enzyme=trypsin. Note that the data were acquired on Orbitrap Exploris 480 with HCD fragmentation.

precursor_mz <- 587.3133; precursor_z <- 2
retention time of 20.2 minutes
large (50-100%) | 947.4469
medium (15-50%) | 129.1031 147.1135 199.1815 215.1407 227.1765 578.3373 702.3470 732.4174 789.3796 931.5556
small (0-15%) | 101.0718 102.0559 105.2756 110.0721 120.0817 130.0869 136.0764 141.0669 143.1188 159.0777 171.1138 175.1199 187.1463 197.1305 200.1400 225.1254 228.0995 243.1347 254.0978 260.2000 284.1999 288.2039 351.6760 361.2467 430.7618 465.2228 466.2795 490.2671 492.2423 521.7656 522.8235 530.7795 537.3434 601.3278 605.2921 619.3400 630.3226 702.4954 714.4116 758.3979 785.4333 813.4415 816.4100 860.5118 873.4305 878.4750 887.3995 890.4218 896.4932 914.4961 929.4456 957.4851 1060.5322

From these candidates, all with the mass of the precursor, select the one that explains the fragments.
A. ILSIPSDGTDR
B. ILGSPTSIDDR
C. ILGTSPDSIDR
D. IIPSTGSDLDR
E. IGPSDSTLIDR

Final answer: C, ILGTSPDSIDR. Ion types: b and y; matched: 4 for A, 7 for B, 11 for C, 5 for D and 3 for E.

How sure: secure
Fragment assignments: y9 947.45, a2 199.18, y6 702.35, y7 789.38, b2 227.18, y4 490.27, y10 1060.53, y1 175.12, y8 890.42, y9-H2O 929.45, y6++ 351.68, y10-H2O++ 521.77, b3 284.20, int(LG-CO) 143.12, int(LG) 171.11, y5 605.29, int(GT) 159.08, y9-H2O++ 465.22, int(GT-H2O) 141.07
Further peaks fit a co-eluting peptide: ELAKLEETIK/2 at m/z 587.34, with y1 147.11, b2 243.13, y2 260.20, y3 361.25, y6 732.42, b7 813.44, y7 860.51, y8 931.56